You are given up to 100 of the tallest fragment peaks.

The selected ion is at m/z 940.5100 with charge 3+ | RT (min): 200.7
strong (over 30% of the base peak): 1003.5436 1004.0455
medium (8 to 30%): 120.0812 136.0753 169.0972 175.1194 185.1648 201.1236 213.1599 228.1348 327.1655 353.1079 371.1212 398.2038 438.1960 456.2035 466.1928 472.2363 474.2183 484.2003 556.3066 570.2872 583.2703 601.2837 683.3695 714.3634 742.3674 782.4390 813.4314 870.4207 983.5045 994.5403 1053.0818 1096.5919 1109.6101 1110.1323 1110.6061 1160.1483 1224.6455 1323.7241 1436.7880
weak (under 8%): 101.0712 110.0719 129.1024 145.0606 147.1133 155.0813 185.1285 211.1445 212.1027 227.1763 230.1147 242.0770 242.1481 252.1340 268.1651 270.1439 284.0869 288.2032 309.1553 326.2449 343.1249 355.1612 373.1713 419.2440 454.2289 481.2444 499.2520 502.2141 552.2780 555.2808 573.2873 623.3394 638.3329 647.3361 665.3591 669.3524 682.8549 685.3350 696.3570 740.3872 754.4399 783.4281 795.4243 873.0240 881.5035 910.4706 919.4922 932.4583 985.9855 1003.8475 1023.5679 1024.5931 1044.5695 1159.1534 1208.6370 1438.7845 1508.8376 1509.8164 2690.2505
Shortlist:
- EDGSIVIVPATQTAIVQLLQGEHMLR isolated at M+1 | 90%
Formula: C123H208N34O39S | Share of listed intensity explained: 66% | Bonds covered: 18 of 25 | Protein's organism: Homo sapiens | Measured neutral mass: 2818.508 Da (M+1 peak) | Order taken from the database: E1-I5, T11-A14
Annotation: [(1004.05, "y(18) 2+ 13C"), (1003.54, "y(18) 2+"), (583.27, "b(6)-H2O"), (1323.72, "y(11)"), (1053.08, "y(19) 2+"), (1224.65, "y(10)"), (742.37, "y(6)"), (870.42, "y(7)"), (983.50, "y(8)"), (484.20, "b(5)-H2O"), (556.31, "y(4)"), (371.12, "b(4)-H2O"), (213.16, "int IV"), (1096.59, "y(9)"), (398.20, "int PATQ"), (474.22, "a(5)"), (175.12, "y(1)"), (601.28, "b(6)"), (1436.79, "y(12)"), (813.43, "b(8)"), (994.54, "y(18)-H2O 2+"), (1109.61, "y(20) 2+"), (570.29, "int PATQTA"), (714.36, "b(7)"), (185.16, "int IV-CO"), (201.12, "int SI"), (228.13, "int VQ"), (169.10, "int PA"), (288.20, "y(2)"), (696.36, "b(7)-H2O"), (502.21, "b(5)"), (919.49, "y(16) 2+"), (419.24, "y(3)"), (1044.57, "y(19)-NH3 2+"), (573.29, "a(6)"), (1159.15, "y(21) 2+"), (373.17, "int DGSI"), (242.15, "int QL"), (101.07, "Q immonium"), (110.07, "H immonium"), (795.42, "b(8)-H2O"), (270.14, "y(4)-NH3 2+"), (499.25, "int PATQT"), (268.17, "int VPA"), (212.10, "int TQ-H2O"), (227.18, "int LL"), (284.09, "b(3)-H2O"), (230.11, "int TQ"), (326.24, "int IVI"), (185.13, "int AI"), (910.47, "b(9)"), (685.34, "y(5)"), (145.06, "int GS")]

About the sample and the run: Sample source (organism): Homo sapiens. Recorded for this sample: material: prostate tissue, formalin-fixed paraffin-embedded; method: Super-SILAC spike-in standard, SAX fractionation, Q Exactive; extract: whole cell protein extract, FASP digest. Digestion was done with trypsin. The method of fragmentation was HCD.